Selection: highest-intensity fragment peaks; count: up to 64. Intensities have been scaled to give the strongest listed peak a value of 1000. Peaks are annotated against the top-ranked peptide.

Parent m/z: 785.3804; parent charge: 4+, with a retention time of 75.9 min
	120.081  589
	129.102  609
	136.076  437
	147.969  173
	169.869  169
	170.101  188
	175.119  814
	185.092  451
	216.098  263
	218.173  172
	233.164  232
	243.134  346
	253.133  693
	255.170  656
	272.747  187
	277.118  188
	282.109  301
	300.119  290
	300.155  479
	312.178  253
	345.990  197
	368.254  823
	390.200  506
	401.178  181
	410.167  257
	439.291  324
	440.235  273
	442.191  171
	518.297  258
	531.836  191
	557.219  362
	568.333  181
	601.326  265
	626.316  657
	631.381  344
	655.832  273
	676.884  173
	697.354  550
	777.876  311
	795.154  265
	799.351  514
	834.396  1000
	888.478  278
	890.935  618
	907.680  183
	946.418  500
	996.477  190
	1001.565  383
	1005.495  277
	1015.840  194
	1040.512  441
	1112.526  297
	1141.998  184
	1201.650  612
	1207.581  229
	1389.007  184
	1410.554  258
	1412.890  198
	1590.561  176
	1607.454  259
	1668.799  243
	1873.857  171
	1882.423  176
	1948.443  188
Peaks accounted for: 175.119 is y1 +R; 312.178 is y2 +H; 440.235 is y3 +Q; 626.316 is y4 +W; 697.354 is y5 +A; 655.832 is y10^2; 890.935 is y14^2; 1040.512 is y17^2 +ADI; 300.119 is b3 +DPS; 557.219 is b5 +QE; 799.351 is b7 +LE; 946.418 is b8 +F; 996.477 is y16-17^2; 282.109 is b3-18; 410.167 is b4-18; 1112.526 is b10-18; 1005.495 is b18-18^2; 185.092 is a2; 216.098 is internal-SQ; 243.134 is internal-EL; 277.118 is internal-EF; 300.155 is internal-IAD; 390.200 is internal-LEF; 442.191 is internal-PSQE; 120.081 is F immonium; 136.076 is Y immonium
Likeliest peptide: DPSQELEFIADILNQDAKNYHAWQHR [very strong]
PTMs: none; Formula: C139H204N40O44; Calculated monoisotopic mass: 3137.4955 Da; Precursor mass error: -1.0 ppm; Intensity explained: 47%; Bonds covered: 12 of 25; From protein: Protein farnesyltransferase/geranylgeranyltransferase type-1 subunit alpha (FNTA, P49354); Residues: 181-206; Species: Homo sapiens; Precursor neutral mass: 3137.492 Da; Stretches of unproven order: D1-S3, Q4-E5, L6-E7, A10-I12, L13-D16, A17-H21

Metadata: The sample was obtained from Homo sapiens. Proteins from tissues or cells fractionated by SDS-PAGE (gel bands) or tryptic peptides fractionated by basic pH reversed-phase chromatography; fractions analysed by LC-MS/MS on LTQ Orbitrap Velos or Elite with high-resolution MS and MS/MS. Experimental condition: clinical group: histologically normal; time: fetal; material: ovary; extract: basic reversed-phase peptide fractionation; method: basic reversed-phase fractionation, LTQ Orbitrap Elite; fraction: 14. Cleaved with trypsin. Note that fragmentation was by HCD.